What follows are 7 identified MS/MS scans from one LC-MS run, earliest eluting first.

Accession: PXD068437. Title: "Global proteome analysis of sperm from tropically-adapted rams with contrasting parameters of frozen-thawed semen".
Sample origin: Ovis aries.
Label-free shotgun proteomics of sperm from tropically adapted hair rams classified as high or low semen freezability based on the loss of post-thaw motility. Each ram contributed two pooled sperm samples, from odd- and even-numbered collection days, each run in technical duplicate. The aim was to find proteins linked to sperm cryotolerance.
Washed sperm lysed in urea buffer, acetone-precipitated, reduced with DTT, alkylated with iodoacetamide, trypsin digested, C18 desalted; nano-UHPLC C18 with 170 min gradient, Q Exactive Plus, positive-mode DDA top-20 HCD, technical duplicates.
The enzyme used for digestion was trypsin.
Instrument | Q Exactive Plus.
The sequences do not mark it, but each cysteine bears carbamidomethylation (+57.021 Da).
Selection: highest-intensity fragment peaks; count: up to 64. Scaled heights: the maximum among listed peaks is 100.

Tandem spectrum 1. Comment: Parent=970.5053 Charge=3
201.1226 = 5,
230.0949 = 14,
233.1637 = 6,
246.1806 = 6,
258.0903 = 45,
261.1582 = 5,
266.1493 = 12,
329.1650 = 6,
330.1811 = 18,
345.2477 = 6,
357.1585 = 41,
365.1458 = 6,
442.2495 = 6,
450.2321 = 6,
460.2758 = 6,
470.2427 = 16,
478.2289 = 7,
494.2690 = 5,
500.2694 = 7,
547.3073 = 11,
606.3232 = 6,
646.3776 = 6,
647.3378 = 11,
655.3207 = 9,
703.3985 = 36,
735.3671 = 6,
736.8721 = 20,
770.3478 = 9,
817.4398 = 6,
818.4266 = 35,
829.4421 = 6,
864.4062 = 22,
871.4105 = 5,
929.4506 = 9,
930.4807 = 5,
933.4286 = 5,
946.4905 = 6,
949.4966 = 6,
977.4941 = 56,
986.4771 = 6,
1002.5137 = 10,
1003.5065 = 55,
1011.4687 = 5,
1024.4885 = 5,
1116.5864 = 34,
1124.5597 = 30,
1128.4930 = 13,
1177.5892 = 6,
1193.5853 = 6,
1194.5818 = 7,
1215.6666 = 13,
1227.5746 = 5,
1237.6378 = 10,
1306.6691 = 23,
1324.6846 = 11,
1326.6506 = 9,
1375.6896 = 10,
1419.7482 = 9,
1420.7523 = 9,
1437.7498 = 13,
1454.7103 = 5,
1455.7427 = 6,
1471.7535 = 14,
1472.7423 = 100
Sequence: GSYGIKEEIFLSIPCVLGQN[Deamidated]GVSDVVK 98%
PTMs: deamidation on N20
Mass error: +1.7 ppm
Matched intensity: 80%
Stretches of unproven order: G1-G4, V26-K27
Marked peaks:
201.1226 = 5 <internal LS>,
230.0949 = 14 <internal PC-CO>,
233.1637 = 6 <internal IF-CO>,
246.1806 = 6 <y2>,
258.0903 = 45 <internal PC>,
261.1582 = 5 <internal IF>,
266.1493 = 12 <n/a>,
329.1650 = 6 <n/a>,
330.1811 = 18 <n/a>,
345.2477 = 6 <y3>,
357.1585 = 41 <internal PCV>,
365.1458 = 6 <b4>,
442.2495 = 6 <n/a>,
450.2321 = 6 <a5>,
460.2758 = 6 <y4>,
470.2427 = 16 <internal IPCV>,
478.2289 = 7 <b5>,
494.2690 = 5 <n/a>,
500.2694 = 7 <internal IKEE>,
547.3073 = 11 <y5>,
606.3232 = 6 <b6>,
646.3776 = 6 <y6>,
647.3378 = 11 <n/a>,
655.3207 = 9 <internal PCVLGQ>,
703.3985 = 36 <y7>,
735.3671 = 6 <b7>,
736.8721 = 20 <y14^2>,
770.3478 = 9 <n/a>,
817.4398 = 6 <n/a>,
818.4266 = 35 <y8>,
829.4421 = 6 <n/a>,
864.4062 = 22 <b8>,
871.4105 = 5 <n/a>,
929.4506 = 9 <y9-NH3>,
930.4807 = 5 <n/a>,
933.4286 = 5 <n/a>,
946.4905 = 6 <y9>,
949.4966 = 6 <a9>,
977.4941 = 56 <b9>,
986.4771 = 6 <y10-NH3>,
1002.5137 = 10 <n/a>,
1003.5065 = 55 <y10>,
1011.4687 = 5 <n/a>,
1024.4885 = 5 <n/a>,
1116.5864 = 34 <y11>,
1124.5597 = 30 <b10>,
1128.4930 = 13 <n/a>,
1177.5892 = 6 <n/a>,
1193.5853 = 6 <n/a>,
1194.5818 = 7 <n/a>,
1215.6666 = 13 <y12>,
1227.5746 = 5 <n/a>,
1237.6378 = 10 <b11>,
1306.6691 = 23 <b12-H2O>,
1324.6846 = 11 <b12>,
1326.6506 = 9 <n/a>,
1375.6896 = 10 <y13>,
1419.7482 = 9 <b13-H2O>,
1420.7523 = 9 <b13-H2O+i>,
1437.7498 = 13 <b13>,
1454.7103 = 5 <n/a>,
1455.7427 = 6 <n/a>,
1471.7535 = 14 <n/a>,
1472.7423 = 100 <y14>

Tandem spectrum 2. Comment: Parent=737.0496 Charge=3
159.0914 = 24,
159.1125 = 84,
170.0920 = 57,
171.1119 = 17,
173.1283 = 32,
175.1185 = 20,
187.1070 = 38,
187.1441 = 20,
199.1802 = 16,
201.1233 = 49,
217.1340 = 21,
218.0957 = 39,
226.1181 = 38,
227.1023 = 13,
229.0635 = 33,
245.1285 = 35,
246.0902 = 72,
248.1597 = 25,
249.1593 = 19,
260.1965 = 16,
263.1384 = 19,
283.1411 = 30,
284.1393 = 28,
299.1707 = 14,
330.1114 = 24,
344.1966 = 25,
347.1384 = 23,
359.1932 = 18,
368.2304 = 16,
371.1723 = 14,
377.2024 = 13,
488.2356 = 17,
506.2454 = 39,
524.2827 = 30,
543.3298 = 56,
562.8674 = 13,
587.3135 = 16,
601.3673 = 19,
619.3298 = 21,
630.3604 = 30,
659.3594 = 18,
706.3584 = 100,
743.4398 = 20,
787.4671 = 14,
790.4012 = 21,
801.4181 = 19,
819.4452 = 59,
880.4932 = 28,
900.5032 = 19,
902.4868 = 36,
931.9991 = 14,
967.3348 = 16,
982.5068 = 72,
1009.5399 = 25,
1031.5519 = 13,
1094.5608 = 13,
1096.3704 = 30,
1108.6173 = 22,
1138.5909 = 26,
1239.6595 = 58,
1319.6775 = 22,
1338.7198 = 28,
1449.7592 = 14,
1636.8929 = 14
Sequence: NMTPQGLQVMVEHLSPWIK picked at isotope +1 95%
PTMs: none
Matched intensity: 34%
Stretches of unproven order: N1-M2, P4-Q5, G6-Q8, P16-W17, I18-K19
Marked peaks:
159.0914 = 24 <imm W>,
159.1125 = 84 <n/a>,
170.0920 = 57 <n/a>,
171.1119 = 17 <n/a>,
173.1283 = 32 <n/a>,
175.1185 = 20 <n/a>,
187.1070 = 38 <n/a>,
187.1441 = 20 <n/a>,
199.1802 = 16 <n/a>,
201.1233 = 49 <n/a>,
217.1340 = 21 <n/a>,
218.0957 = 39 <a2>,
226.1181 = 38 <n/a>,
227.1023 = 13 <n/a>,
229.0635 = 33 <b2-NH3>,
245.1285 = 35 <n/a>,
246.0902 = 72 <b2>,
248.1597 = 25 <n/a>,
249.1593 = 19 <n/a>,
260.1965 = 16 <y2>,
263.1384 = 19 <n/a>,
283.1411 = 30 <internal PQG>,
284.1393 = 28 <n/a>,
299.1707 = 14 <internal QGL>,
330.1114 = 24 <b3-NH3>,
344.1966 = 25 <n/a>,
347.1384 = 23 <b3>,
359.1932 = 18 <n/a>,
368.2304 = 16 <n/a>,
371.1723 = 14 <internal SPW>,
377.2024 = 13 <n/a>,
488.2356 = 17 <n/a>,
506.2454 = 39 <n/a>,
524.2827 = 30 <internal PQGLQ>,
543.3298 = 56 <y4>,
562.8674 = 13 <n/a>,
587.3135 = 16 <n/a>,
601.3673 = 19 <n/a>,
619.3298 = 21 <n/a>,
630.3604 = 30 <y5>,
659.3594 = 18 <n/a>,
706.3584 = 100 <n/a>,
743.4398 = 20 <y6>,
787.4671 = 14 <n/a>,
790.4012 = 21 <n/a>,
801.4181 = 19 <n/a>,
819.4452 = 59 <n/a>,
880.4932 = 28 <y7>,
900.5032 = 19 <n/a>,
902.4868 = 36 <n/a>,
931.9991 = 14 <n/a>,
967.3348 = 16 <n/a>,
982.5068 = 72 <n/a>,
1009.5399 = 25 <y8>,
1031.5519 = 13 <n/a>,
1094.5608 = 13 <n/a>,
1096.3704 = 30 <n/a>,
1108.6173 = 22 <y9>,
1138.5909 = 26 <n/a>,
1239.6595 = 58 <y10>,
1319.6775 = 22 <n/a>,
1338.7198 = 28 <y11>,
1449.7592 = 14 <y12-NH3>,
1636.8929 = 14 <y14>

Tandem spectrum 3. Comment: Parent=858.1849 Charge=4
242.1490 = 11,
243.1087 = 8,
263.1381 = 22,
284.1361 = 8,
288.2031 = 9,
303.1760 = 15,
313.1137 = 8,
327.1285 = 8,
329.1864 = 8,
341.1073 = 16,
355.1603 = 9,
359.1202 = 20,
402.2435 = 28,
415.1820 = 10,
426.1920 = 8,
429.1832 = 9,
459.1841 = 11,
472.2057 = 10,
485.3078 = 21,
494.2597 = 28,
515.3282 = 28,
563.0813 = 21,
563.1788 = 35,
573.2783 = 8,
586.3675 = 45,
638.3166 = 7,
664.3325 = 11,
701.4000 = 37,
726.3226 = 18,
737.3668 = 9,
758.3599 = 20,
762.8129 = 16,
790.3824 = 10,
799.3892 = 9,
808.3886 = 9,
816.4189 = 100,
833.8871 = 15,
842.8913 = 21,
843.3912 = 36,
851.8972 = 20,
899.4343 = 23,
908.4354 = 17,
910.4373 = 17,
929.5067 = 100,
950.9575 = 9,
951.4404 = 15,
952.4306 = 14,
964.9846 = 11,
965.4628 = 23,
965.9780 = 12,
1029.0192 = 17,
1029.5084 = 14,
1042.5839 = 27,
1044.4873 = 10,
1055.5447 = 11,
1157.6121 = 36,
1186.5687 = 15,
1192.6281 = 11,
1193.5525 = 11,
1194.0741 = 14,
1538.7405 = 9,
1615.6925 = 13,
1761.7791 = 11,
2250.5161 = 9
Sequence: EDNISKEDIYGHLTSIIQNTDILDDAIVQR picked at isotope +1 98%
PTMs: none
Matched intensity: 58%
Stretches of unproven order: E1-N3, S5-I9, Y10-T14, N19-T20, Q29-R30
Marked peaks:
242.1490 = 11 <internal IQ>,
243.1087 = 8 <internal QN>,
263.1381 = 22 <n/a>,
284.1361 = 8 <n/a>,
288.2031 = 9 <n/a>,
303.1760 = 15 <y2>,
313.1137 = 8 <n/a>,
327.1285 = 8 <n/a>,
329.1864 = 8 <n/a>,
341.1073 = 16 <b3-H2O>,
355.1603 = 9 <n/a>,
359.1202 = 20 <b3>,
402.2435 = 28 <y3>,
415.1820 = 10 <internal LDDA>,
426.1920 = 8 <n/a>,
429.1832 = 9 <n/a>,
459.1841 = 11 <internal QNTD>,
472.2057 = 10 <b4>,
485.3078 = 21 <n/a>,
494.2597 = 28 <n/a>,
515.3282 = 28 <y4>,
563.0813 = 21 <n/a>,
563.1788 = 35 <n/a>,
573.2783 = 8 <n/a>,
586.3675 = 45 <y5>,
638.3166 = 7 <n/a>,
664.3325 = 11 <n/a>,
701.4000 = 37 <y6>,
726.3226 = 18 <n/a>,
737.3668 = 9 <n/a>,
758.3599 = 20 <n/a>,
762.8129 = 16 <n/a>,
790.3824 = 10 <n/a>,
799.3892 = 9 <y7-NH3>,
808.3886 = 9 <b14^2>,
816.4189 = 100 <y7>,
833.8871 = 15 <n/a>,
842.8913 = 21 <b15-H2O^2>,
843.3912 = 36 <b15-NH3^2>,
851.8972 = 20 <b15^2>,
899.4343 = 23 <b16-H2O^2>,
908.4354 = 17 <b16^2>,
910.4373 = 17 <n/a>,
929.5067 = 100 <y8>,
950.9575 = 9 <n/a>,
951.4404 = 15 <n/a>,
952.4306 = 14 <n/a>,
964.9846 = 11 <b17^2>,
965.4628 = 23 <n/a>,
965.9780 = 12 <n/a>,
1029.0192 = 17 <b18^2>,
1029.5084 = 14 <n/a>,
1042.5839 = 27 <y9>,
1044.4873 = 10 <b9>,
1055.5447 = 11 <n/a>,
1157.6121 = 36 <y10>,
1186.5687 = 15 <n/a>,
1192.6281 = 11 <n/a>,
1193.5525 = 11 <n/a>,
1194.0741 = 14 <b21^2>,
1538.7405 = 9 <n/a>,
1615.6925 = 13 <n/a>,
1761.7791 = 11 <n/a>,
2250.5161 = 9 <n/a>

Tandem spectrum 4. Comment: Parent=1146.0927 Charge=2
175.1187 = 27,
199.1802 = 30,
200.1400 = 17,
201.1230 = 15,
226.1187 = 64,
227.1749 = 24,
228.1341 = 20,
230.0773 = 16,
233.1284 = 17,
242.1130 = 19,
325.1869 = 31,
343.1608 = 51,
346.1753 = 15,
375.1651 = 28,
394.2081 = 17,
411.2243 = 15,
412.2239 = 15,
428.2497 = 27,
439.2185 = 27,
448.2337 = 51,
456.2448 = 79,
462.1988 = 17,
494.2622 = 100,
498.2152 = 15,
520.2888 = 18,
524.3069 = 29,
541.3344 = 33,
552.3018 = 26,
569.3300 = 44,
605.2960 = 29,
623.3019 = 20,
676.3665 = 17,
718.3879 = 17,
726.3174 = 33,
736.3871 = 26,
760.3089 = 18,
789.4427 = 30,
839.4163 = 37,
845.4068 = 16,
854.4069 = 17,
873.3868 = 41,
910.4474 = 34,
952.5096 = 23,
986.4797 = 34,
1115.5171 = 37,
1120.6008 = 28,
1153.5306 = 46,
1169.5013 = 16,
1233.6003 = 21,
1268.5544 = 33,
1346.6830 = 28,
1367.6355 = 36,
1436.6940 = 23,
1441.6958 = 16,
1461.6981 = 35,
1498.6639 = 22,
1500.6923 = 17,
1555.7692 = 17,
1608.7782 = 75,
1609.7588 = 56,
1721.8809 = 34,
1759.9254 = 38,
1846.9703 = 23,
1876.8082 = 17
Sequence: ILDNLIFDLSCHIIEPSYK picked at isotope +1 99%
PTMs: only the fixed ones
Matched intensity: 40%
Stretches of unproven order: D3-N4, S10-H12, P16-K19
Marked peaks:
175.1187 = 27 <n/a>,
199.1802 = 30 <a2>,
200.1400 = 17 <n/a>,
201.1230 = 15 <n/a>,
226.1187 = 64 <n/a>,
227.1749 = 24 <b2>,
228.1341 = 20 <n/a>,
230.0773 = 16 <n/a>,
233.1284 = 17 <n/a>,
242.1130 = 19 <n/a>,
325.1869 = 31 <n/a>,
343.1608 = 51 <internal LDN>,
346.1753 = 15 <n/a>,
375.1651 = 28 <n/a>,
394.2081 = 17 <n/a>,
411.2243 = 15 <n/a>,
412.2239 = 15 <n/a>,
428.2497 = 27 <a4>,
439.2185 = 27 <b4-NH3>,
448.2337 = 51 <n/a>,
456.2448 = 79 <b4>,
462.1988 = 17 <n/a>,
494.2622 = 100 <y4>,
498.2152 = 15 <internal LSCH>,
520.2888 = 18 <n/a>,
524.3069 = 29 <n/a>,
541.3344 = 33 <a5>,
552.3018 = 26 <b5-NH3>,
569.3300 = 44 <b5>,
605.2960 = 29 <y5-H2O>,
623.3019 = 20 <y5>,
676.3665 = 17 <n/a>,
718.3879 = 17 <y6-H2O>,
726.3174 = 33 <n/a>,
736.3871 = 26 <y6>,
760.3089 = 18 <n/a>,
789.4427 = 30 <n/a>,
839.4163 = 37 <n/a>,
845.4068 = 16 <n/a>,
854.4069 = 17 <n/a>,
873.3868 = 41 <n/a>,
910.4474 = 34 <n/a>,
952.5096 = 23 <n/a>,
986.4797 = 34 <n/a>,
1115.5171 = 37 <n/a>,
1120.6008 = 28 <n/a>,
1153.5306 = 46 <n/a>,
1169.5013 = 16 <n/a>,
1233.6003 = 21 <y10>,
1268.5544 = 33 <n/a>,
1346.6830 = 28 <y11>,
1367.6355 = 36 <n/a>,
1436.6940 = 23 <n/a>,
1441.6958 = 16 <b12>,
1461.6981 = 35 <y12>,
1498.6639 = 22 <n/a>,
1500.6923 = 17 <n/a>,
1555.7692 = 17 <n/a>,
1608.7782 = 75 <y13>,
1609.7588 = 56 <n/a>,
1721.8809 = 34 <y14>,
1759.9254 = 38 <n/a>,
1846.9703 = 23 <n/a>,
1876.8082 = 17 <n/a>

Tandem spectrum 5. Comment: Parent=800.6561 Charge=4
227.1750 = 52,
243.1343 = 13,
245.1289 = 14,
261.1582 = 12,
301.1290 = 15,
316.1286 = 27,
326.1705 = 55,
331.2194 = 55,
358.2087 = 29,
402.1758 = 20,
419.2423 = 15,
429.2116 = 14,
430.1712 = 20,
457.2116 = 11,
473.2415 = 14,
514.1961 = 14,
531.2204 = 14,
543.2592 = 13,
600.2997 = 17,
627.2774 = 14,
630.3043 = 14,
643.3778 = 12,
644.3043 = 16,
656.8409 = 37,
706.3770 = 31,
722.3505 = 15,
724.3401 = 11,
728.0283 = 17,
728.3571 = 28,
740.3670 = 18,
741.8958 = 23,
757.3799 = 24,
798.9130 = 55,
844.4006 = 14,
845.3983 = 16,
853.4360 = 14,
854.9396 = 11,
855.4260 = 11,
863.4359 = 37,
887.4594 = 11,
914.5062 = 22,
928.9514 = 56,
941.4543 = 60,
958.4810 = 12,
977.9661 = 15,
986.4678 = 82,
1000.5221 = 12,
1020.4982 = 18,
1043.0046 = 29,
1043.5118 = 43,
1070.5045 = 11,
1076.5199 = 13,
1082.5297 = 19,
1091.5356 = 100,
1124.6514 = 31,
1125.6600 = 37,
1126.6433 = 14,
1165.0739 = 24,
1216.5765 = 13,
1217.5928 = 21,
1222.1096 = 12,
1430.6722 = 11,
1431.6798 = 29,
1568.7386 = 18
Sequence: ILTNWEIFPLDMENAVLSHLGTGGGSDRR picked at isotope +1 99%
PTMs: none
Matched intensity: 70%
Stretches of unproven order: T3-E6, S18-D27
Marked peaks:
227.1750 = 52 <b2>,
243.1343 = 13 <internal EI>,
245.1289 = 14 <internal FP>,
261.1582 = 12 <internal IF>,
301.1290 = 15 <internal NW>,
316.1286 = 27 <internal WE>,
326.1705 = 55 <internal PLD>,
331.2194 = 55 <y2>,
358.2087 = 29 <n/a>,
402.1758 = 20 <internal TNW>,
419.2423 = 15 <n/a>,
429.2116 = 14 <internal WEI>,
430.1712 = 20 <internal NWE>,
457.2116 = 11 <internal PLDM>,
473.2415 = 14 <internal FPLD>,
514.1961 = 14 <n/a>,
531.2204 = 14 <internal TNWE>,
543.2592 = 13 <internal NWEI>,
600.2997 = 17 <y12^2>,
627.2774 = 14 <n/a>,
630.3043 = 14 <y6-NH3>,
643.3778 = 12 <n/a>,
644.3043 = 16 <n/a>,
656.8409 = 37 <y13^2>,
706.3770 = 31 <y14^2>,
722.3505 = 15 <n/a>,
724.3401 = 11 <n/a>,
728.0283 = 17 <y21^3>,
728.3571 = 28 <y21^3+i>,
740.3670 = 18 <b6-NH3>,
741.8958 = 23 <y15^2>,
757.3799 = 24 <b6>,
798.9130 = 55 <y16^2>,
844.4006 = 14 <y9-H2O>,
845.3983 = 16 <y9-NH3>,
853.4360 = 14 <b7-NH3>,
854.9396 = 11 <n/a>,
855.4260 = 11 <n/a>,
863.4359 = 37 <y17^2>,
887.4594 = 11 <n/a>,
914.5062 = 22 <n/a>,
928.9514 = 56 <y18^2>,
941.4543 = 60 <n/a>,
958.4810 = 12 <y10-NH3>,
977.9661 = 15 <y19-NH3^2>,
986.4678 = 82 <y19^2>,
1000.5221 = 12 <b8-NH3>,
1020.4982 = 18 <n/a>,
1043.0046 = 29 <y20^2>,
1043.5118 = 43 <y20^2+i>,
1070.5045 = 11 <n/a>,
1076.5199 = 13 <n/a>,
1082.5297 = 19 <y21-H2O^2>,
1091.5356 = 100 <y21^2>,
1124.6514 = 31 <n/a>,
1125.6600 = 37 <n/a>,
1126.6433 = 14 <n/a>,
1165.0739 = 24 <y22^2>,
1216.5765 = 13 <n/a>,
1217.5928 = 21 <n/a>,
1222.1096 = 12 <n/a>,
1430.6722 = 11 <n/a>,
1431.6798 = 29 <n/a>,
1568.7386 = 18 <n/a>

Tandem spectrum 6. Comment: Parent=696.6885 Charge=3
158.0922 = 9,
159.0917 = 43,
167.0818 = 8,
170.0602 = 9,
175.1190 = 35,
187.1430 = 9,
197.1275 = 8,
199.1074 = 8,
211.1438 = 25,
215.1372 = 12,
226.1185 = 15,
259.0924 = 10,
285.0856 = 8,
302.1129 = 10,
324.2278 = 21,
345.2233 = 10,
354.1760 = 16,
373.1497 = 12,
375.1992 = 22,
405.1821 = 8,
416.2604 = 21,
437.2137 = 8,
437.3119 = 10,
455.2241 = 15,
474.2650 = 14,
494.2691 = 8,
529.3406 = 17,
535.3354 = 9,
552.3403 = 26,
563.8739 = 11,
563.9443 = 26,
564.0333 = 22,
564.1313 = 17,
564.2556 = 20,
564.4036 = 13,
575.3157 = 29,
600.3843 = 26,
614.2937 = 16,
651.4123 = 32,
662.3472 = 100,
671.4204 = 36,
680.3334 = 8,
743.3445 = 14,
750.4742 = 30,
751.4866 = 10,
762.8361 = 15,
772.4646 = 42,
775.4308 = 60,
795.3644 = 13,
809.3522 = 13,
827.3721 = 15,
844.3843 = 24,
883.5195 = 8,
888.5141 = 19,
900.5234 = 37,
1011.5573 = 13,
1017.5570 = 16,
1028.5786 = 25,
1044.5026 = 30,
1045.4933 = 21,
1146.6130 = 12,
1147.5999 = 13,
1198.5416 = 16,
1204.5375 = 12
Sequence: WDAPQQTLEEIISTVAER picked at isotope +2 99%
PTMs: none
Matched intensity: 36%
Stretches of unproven order: W1-D2, P4-T7, L8-E9, A16-E17
Marked peaks:
158.0922 = 9 <y1-NH3>,
159.0917 = 43 <imm W>,
167.0818 = 8 <n/a>,
170.0602 = 9 <n/a>,
175.1190 = 35 <y1>,
187.1430 = 9 <n/a>,
197.1275 = 8 <n/a>,
199.1074 = 8 <n/a>,
211.1438 = 25 <n/a>,
215.1372 = 12 <n/a>,
226.1185 = 15 <n/a>,
259.0924 = 10 <n/a>,
285.0856 = 8 <n/a>,
302.1129 = 10 <b2>,
324.2278 = 21 <n/a>,
345.2233 = 10 <n/a>,
354.1760 = 16 <internal PQQ>,
373.1497 = 12 <b3>,
375.1992 = 22 <y3>,
405.1821 = 8 <n/a>,
416.2604 = 21 <n/a>,
437.2137 = 8 <n/a>,
437.3119 = 10 <n/a>,
455.2241 = 15 <internal PQQT>,
474.2650 = 14 <y4>,
494.2691 = 8 <n/a>,
529.3406 = 17 <n/a>,
535.3354 = 9 <n/a>,
552.3403 = 26 <n/a>,
563.8739 = 11 <n/a>,
563.9443 = 26 <n/a>,
564.0333 = 22 <n/a>,
564.1313 = 17 <n/a>,
564.2556 = 20 <n/a>,
564.4036 = 13 <n/a>,
575.3157 = 29 <y5>,
600.3843 = 26 <n/a>,
614.2937 = 16 <n/a>,
651.4123 = 32 <n/a>,
662.3472 = 100 <y6>,
671.4204 = 36 <n/a>,
680.3334 = 8 <n/a>,
743.3445 = 14 <n/a>,
750.4742 = 30 <n/a>,
751.4866 = 10 <n/a>,
762.8361 = 15 <n/a>,
772.4646 = 42 <n/a>,
775.4308 = 60 <y7>,
795.3644 = 13 <n/a>,
809.3522 = 13 <b7-H2O>,
827.3721 = 15 <b7>,
844.3843 = 24 <n/a>,
883.5195 = 8 <n/a>,
888.5141 = 19 <y8>,
900.5234 = 37 <n/a>,
1011.5573 = 13 <n/a>,
1017.5570 = 16 <y9>,
1028.5786 = 25 <n/a>,
1044.5026 = 30 <n/a>,
1045.4933 = 21 <n/a>,
1146.6130 = 12 <n/a>,
1147.5999 = 13 <n/a>,
1198.5416 = 16 <b10>,
1204.5375 = 12 <n/a>

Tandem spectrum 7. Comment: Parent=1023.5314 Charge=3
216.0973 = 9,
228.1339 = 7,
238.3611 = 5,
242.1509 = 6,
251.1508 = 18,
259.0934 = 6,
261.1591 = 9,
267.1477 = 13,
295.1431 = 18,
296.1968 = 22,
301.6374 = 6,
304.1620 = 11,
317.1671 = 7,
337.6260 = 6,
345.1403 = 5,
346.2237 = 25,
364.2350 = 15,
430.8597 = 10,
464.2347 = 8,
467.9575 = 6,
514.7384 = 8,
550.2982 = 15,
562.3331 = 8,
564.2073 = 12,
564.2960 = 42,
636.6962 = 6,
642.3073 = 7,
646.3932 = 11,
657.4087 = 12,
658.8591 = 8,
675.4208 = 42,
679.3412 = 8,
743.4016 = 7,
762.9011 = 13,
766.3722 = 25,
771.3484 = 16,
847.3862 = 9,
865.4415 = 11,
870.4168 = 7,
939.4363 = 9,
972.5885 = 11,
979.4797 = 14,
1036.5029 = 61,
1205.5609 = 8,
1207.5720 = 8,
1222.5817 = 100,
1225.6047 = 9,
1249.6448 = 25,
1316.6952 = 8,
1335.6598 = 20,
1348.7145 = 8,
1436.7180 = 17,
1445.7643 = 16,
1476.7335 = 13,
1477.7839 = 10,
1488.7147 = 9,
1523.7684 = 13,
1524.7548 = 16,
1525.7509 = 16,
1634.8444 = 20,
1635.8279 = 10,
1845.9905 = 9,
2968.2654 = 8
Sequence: HLLPTLPSLSQEEVSTIWGNVSEFVER picked at isotope +1 99%
PTMs: none
Matched intensity: 54%
Stretches of unproven order: H1-L2, P4-T5, P7-L9, S10-E12, F24-V25, E26-R27
Marked peaks:
216.0973 = 9 <internal SQ>,
228.1339 = 7 <n/a>,
238.3611 = 5 <n/a>,
242.1509 = 6 <n/a>,
251.1508 = 18 <b2>,
259.0934 = 6 <internal EE>,
261.1591 = 9 <n/a>,
267.1477 = 13 <n/a>,
295.1431 = 18 <n/a>,
296.1968 = 22 <n/a>,
301.6374 = 6 <n/a>,
304.1620 = 11 <y2>,
317.1671 = 7 <n/a>,
337.6260 = 6 <n/a>,
345.1403 = 5 <internal SQE>,
346.2237 = 25 <b3-H2O>,
364.2350 = 15 <b3>,
430.8597 = 10 <n/a>,
464.2347 = 8 <n/a>,
467.9575 = 6 <n/a>,
514.7384 = 8 <n/a>,
550.2982 = 15 <y4>,
562.3331 = 8 <b5>,
564.2073 = 12 <n/a>,
564.2960 = 42 <n/a>,
636.6962 = 6 <n/a>,
642.3073 = 7 <internal PSLSQE>,
646.3932 = 11 <n/a>,
657.4087 = 12 <b6-H2O>,
658.8591 = 8 <b12^2>,
675.4208 = 42 <b6>,
679.3412 = 8 <y5>,
743.4016 = 7 <n/a>,
762.9011 = 13 <n/a>,
766.3722 = 25 <y6>,
771.3484 = 16 <n/a>,
847.3862 = 9 <n/a>,
865.4415 = 11 <y7>,
870.4168 = 7 <n/a>,
939.4363 = 9 <n/a>,
972.5885 = 11 <b9>,
979.4797 = 14 <y8>,
1036.5029 = 61 <y9>,
1205.5609 = 8 <y10-NH3>,
1207.5720 = 8 <n/a>,
1222.5817 = 100 <y10>,
1225.6047 = 9 <n/a>,
1249.6448 = 25 <n/a>,
1316.6952 = 8 <n/a>,
1335.6598 = 20 <y11>,
1348.7145 = 8 <n/a>,
1436.7180 = 17 <y12>,
1445.7643 = 16 <b13>,
1476.7335 = 13 <n/a>,
1477.7839 = 10 <n/a>,
1488.7147 = 9 <n/a>,
1523.7684 = 13 <y13>,
1524.7548 = 16 <n/a>,
1525.7509 = 16 <n/a>,
1634.8444 = 20 <n/a>,
1635.8279 = 10 <n/a>,
1845.9905 = 9 <b17>,
2968.2654 = 8 <n/a>